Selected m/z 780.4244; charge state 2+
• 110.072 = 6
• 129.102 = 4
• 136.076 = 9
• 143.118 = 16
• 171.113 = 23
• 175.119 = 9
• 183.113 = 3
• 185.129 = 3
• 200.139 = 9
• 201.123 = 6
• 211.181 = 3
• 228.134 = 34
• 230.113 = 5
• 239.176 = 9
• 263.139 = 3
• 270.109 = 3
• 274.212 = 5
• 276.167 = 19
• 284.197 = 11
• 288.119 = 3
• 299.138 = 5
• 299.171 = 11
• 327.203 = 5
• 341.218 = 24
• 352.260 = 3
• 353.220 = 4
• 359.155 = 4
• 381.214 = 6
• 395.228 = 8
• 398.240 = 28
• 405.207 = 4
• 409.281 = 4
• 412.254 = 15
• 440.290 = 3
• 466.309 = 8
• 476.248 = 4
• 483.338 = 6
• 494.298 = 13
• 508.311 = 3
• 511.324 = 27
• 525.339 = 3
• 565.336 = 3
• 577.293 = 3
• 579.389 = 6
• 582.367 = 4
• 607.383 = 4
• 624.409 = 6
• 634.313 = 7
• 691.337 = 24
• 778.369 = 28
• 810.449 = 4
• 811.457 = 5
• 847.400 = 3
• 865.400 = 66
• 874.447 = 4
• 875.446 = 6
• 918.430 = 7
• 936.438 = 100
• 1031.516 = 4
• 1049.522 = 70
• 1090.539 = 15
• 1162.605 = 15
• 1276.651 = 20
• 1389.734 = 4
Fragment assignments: 175.119: y1 | 276.167: y2 | 405.207: y3 | 476.248: y4 | 577.293: y5 | 634.313: y6 | 691.337: y7 | 778.369: y8 | 865.400: y9 | 936.438: y10 | 1049.522: y11 | 1162.605: y12 | 1276.651: y13 | 1389.734: y14 | 171.113: b2 | 284.197: b3 | 398.240: b4 | 511.324: b5 | 624.409: b6 | 918.430: y10-H2O | 1031.516: y11-H2O | 381.214: b4-NH3 | 494.298: b5-NH3 | 607.383: b6-NH3 | 143.118: a2 | 185.129: int(LA) | 200.139: int(IN-CO) | 228.134: int(IN) | 230.113: int(GTA) | 327.203: int(VIN) | 341.218: int(INL) | 412.254: int(NLLA) | 440.290: int(VINL)
Proposed peptide: AVINLLASSGGTAETR
P(correct): 99%
Theoretical neutral mass: 1558.8315 Da | Explained intensity: 79% | Backbone bonds with an ion: 14 of 15 | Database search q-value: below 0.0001 | From protein: Lipoprotein (MXAN_0962, Q1DDQ0) | Protein positions: 770-785 | Taxon: Myxococcus xanthus | Neutral mass: 1558.834 Da
Further peaks fit a co-eluting peptide: ESAALPDVPTDATFK, 2+, precursor 781.39. Ions: 288.119: b3 | 359.155: b4 | 395.228: y3 | 1090.539: y10

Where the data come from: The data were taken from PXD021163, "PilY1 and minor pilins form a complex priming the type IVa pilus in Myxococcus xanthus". The sample derives from Myxococcus xanthus DK 1622. The sample: strain: DK1622 derivative. Protease for the digest: trypsin. The instrument used was Q Exactive.